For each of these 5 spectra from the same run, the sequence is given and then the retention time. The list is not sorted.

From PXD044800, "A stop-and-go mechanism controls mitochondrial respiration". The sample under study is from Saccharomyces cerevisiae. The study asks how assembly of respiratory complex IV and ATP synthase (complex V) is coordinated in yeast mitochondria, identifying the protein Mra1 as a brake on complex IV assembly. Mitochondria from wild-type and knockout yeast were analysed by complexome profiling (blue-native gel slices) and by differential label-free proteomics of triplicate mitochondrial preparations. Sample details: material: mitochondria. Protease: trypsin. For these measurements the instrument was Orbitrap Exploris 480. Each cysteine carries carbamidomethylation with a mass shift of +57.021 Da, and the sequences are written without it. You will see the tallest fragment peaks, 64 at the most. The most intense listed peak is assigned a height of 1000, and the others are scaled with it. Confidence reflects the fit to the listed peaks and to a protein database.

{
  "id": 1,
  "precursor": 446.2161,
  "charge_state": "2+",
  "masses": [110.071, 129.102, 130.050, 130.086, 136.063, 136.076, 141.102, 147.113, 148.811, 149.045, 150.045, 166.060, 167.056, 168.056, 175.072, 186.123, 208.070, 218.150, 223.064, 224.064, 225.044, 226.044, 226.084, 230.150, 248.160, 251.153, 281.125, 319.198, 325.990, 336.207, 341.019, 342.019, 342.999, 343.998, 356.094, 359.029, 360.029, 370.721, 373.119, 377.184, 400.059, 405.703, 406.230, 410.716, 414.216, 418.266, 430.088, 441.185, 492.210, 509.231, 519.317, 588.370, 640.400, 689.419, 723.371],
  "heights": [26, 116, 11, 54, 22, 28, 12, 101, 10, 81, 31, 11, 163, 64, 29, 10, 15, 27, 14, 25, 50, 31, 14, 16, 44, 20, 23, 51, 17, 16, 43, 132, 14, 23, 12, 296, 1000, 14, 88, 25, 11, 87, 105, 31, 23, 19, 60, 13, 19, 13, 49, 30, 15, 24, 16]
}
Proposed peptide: [Gln->pyro-Glu]-QNM[Oxidation]LSATK
Chance of being right: 99%
Matched peaks:
m/z 129.102: y1-18
m/z 130.086: y1-17
m/z 147.113: y1
m/z 208.070: b2-18
m/z 226.084: b2
m/z 230.150: y2-18
m/z 248.160: y2
m/z 251.153: y5-18(2+)
m/z 319.198: y3
m/z 356.094: b3-17
m/z 373.119: b3
m/z 406.230: y4
m/z 414.216: p-64(2+)
m/z 509.231: b5-64
m/z 519.317: y5
Recorded at 39.7 min

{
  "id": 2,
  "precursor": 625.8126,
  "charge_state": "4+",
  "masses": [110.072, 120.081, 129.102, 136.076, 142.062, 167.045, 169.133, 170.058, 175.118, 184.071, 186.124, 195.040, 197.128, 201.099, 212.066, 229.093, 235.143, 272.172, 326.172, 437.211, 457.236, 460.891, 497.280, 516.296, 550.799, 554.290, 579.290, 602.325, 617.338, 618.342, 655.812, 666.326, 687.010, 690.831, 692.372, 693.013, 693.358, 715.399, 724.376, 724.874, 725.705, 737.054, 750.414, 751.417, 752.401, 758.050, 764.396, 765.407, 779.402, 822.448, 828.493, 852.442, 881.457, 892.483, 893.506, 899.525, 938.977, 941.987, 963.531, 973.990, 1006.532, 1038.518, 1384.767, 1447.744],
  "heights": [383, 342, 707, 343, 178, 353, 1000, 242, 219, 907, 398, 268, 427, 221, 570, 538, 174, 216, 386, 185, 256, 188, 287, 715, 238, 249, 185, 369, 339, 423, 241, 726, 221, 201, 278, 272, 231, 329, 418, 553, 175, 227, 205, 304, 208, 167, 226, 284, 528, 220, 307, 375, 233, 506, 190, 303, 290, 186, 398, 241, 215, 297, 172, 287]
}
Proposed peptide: NNPVEADGAGKPSYHALLSSM[Oxidation]LGR
Chance of being right: 99%
Matched peaks:
m/z 110.072: immonium H
m/z 136.076: immonium Y
m/z 175.118: y1
m/z 201.099: a2
m/z 212.066: b2-17
m/z 229.093: b2
m/z 326.172: PVE internal
m/z 550.799: y10(2+)
m/z 579.290: y5
m/z 602.325: y6-64
m/z 666.326: y6
m/z 692.372: y13-64(2+)
m/z 724.376: y13(2+)
m/z 724.874: y13(2+) iso1
m/z 725.705: y21(3+)
m/z 758.050: y22(3+)
m/z 779.402: y7
m/z 828.493: y8-64
m/z 852.442: y16(2+)
m/z 892.483: y8
m/z 941.987: y19-64(2+)
m/z 963.531: y9
m/z 973.990: y19(2+)
m/z 1038.518: y20(2+)
m/z 1447.744: y13
Recorded at 89.8 min

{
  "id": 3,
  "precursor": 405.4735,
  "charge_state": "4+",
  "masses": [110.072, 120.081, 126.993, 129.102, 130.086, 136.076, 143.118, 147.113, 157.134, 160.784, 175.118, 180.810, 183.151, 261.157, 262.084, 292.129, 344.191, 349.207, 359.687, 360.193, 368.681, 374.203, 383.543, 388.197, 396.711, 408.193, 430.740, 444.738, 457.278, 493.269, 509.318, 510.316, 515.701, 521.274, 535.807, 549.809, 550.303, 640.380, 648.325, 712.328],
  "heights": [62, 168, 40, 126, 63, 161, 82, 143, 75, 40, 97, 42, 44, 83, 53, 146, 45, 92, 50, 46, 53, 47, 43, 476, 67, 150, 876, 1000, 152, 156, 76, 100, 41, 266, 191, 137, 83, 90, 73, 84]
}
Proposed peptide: FRREEGIPLLM[Oxidation]NK
Chance of being right: 99%
Matched peaks:
m/z 120.081: immonium F
m/z 129.102: y1-18
m/z 130.086: y1-17
m/z 147.113: y1
m/z 261.157: y2
m/z 359.687: b5(2+)
m/z 388.197: b6(2+)
m/z 408.193: y3
m/z 444.738: b7(2+)
m/z 457.278: y4-64
m/z 493.269: b8(2+)
m/z 521.274: y4
m/z 549.809: b9(2+)
Recorded at 82.0 min

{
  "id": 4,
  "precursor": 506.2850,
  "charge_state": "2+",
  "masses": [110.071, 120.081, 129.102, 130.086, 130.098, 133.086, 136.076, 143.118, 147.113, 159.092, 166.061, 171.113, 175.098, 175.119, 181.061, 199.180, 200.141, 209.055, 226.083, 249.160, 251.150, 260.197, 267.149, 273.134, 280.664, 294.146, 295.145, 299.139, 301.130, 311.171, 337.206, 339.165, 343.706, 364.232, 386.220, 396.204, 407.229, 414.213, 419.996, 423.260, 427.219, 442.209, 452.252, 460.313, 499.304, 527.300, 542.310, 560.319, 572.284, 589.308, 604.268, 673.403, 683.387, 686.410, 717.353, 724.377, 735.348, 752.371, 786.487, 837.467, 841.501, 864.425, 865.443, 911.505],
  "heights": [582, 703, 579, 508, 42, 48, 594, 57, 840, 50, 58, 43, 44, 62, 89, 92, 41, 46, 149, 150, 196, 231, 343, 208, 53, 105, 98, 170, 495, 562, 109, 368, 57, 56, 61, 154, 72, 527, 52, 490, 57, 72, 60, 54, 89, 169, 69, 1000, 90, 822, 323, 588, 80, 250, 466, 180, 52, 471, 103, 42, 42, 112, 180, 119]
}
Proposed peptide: [Gln->pyro-Glu]-QNIIHYIK
Chance of being right: 99%
Matched peaks:
m/z 110.071: immonium H
m/z 129.102: y1-18
m/z 130.086: y1-17
m/z 136.076: immonium Y
m/z 147.113: y1
m/z 209.055: b2-17
m/z 226.083: b2
m/z 251.150: IH internal
m/z 260.197: y2
m/z 273.134: HY-28 internal
m/z 280.664: y4(2+)
m/z 301.130: HY internal
m/z 311.171: a3
m/z 337.206: y5(2+)
m/z 339.165: b3
m/z 364.232: IIH internal
m/z 414.213: IHY internal
m/z 423.260: y3
m/z 452.252: b4
m/z 527.300: IIHY internal
m/z 542.310: y4-18
m/z 560.319: y4
m/z 572.284: b5-17
m/z 589.308: b5
m/z 673.403: y5
m/z 724.377: a6
m/z 735.348: b6-17
m/z 752.371: b6
m/z 786.487: y6
Recorded at 92.4 min

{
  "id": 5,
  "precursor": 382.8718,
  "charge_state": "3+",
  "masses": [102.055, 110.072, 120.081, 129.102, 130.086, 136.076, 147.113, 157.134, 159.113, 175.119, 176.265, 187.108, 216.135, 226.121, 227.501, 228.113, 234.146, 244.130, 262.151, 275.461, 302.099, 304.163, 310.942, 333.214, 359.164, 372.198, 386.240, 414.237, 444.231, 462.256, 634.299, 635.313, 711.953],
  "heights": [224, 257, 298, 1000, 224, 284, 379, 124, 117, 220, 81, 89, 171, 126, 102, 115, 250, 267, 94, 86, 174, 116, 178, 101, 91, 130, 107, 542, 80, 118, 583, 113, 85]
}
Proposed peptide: KDGIVGDEVSK
Chance of being right: 99%
Matched peaks:
m/z 102.055: immonium E
m/z 129.102: y1-18
m/z 130.086: y1-17
m/z 147.113: y1
m/z 216.135: a2
m/z 226.121: b2-18
m/z 234.146: y2
m/z 244.130: b2
m/z 302.099: GDE internal
m/z 333.214: y3
m/z 386.240: a4
m/z 414.237: b4
m/z 462.256: y4
m/z 634.299: y6
Recorded at 43.7 min